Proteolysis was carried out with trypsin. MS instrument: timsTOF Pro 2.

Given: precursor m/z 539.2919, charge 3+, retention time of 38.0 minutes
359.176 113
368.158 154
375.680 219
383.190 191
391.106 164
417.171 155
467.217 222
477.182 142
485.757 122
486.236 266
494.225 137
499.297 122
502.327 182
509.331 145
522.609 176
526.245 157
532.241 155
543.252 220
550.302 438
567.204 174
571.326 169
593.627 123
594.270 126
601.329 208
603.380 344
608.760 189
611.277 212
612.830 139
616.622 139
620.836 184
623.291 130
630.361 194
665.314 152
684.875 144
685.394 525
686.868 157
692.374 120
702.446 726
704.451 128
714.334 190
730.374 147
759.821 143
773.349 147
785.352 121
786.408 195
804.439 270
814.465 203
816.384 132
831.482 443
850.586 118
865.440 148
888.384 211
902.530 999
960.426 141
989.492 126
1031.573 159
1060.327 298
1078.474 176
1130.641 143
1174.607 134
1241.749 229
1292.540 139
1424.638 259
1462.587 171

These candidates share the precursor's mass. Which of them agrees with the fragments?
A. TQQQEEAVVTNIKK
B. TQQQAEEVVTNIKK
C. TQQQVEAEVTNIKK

C
Series b and y, matched ions: 5 for A, 5 for B and 9 for C.

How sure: high
Explained peaks:
502.327	y4
603.380	y5
702.446	y6
831.482	y7
902.530	y8
1031.573	y9
1130.641	y10
486.236	b4
714.334	b6
814.465	y7-NH3
684.875	y12-H2O^2